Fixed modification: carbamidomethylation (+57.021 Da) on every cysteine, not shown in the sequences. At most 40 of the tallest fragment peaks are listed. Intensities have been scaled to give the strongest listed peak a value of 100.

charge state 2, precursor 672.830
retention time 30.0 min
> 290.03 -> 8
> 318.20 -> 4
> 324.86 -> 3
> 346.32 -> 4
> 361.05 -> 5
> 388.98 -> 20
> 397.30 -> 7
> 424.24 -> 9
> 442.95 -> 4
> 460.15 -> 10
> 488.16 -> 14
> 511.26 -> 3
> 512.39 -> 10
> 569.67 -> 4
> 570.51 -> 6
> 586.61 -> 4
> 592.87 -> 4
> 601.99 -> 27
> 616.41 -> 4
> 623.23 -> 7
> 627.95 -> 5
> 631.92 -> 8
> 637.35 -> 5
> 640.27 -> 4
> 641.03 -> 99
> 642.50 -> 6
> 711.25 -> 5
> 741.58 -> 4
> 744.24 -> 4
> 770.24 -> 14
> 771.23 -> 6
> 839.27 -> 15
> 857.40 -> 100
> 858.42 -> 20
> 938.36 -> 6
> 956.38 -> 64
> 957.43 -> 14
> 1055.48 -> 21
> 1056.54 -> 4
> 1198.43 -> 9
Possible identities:
1. AAM[Oxidation]VVSEEDHLK | 99%
Modified residues: oxidation on M3 | Elemental formula: C56H93N15O21S | Calculated mass: 1343.6391 Da | Intensity explained: 67% | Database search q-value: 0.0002 | Organism: Mus musculus | Stretches of unproven order: H10-L11
Assigned peaks: b3 at 290.03, a4 at 361.05, b4 at 388.98, y3 at 397.30, a5 at 460.15, b5 at 488.16, y4 at 512.39, y10++ at 601.99, y5-H2O at 623.23, y11++ at 637.35, y6 at 770.24, y6 13C at 771.23, y7-H2O at 839.27, y7 at 857.40, y7 13C at 858.42, y8-H2O at 938.36, y8 at 956.38, y8 13C at 957.43, y9 at 1055.48, y9 13C at 1056.54, b11 at 1198.43

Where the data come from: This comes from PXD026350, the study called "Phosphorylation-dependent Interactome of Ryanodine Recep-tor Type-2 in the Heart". organism=Mus musculus. Experimental condition: material: heart ventricle lysate. Protease used: trypsin. Peptides were fragmented with CID and the spectra were recorded on LTQ Orbitrap Discovery. The fragment scans are low resolution (about ±0.5 m/z).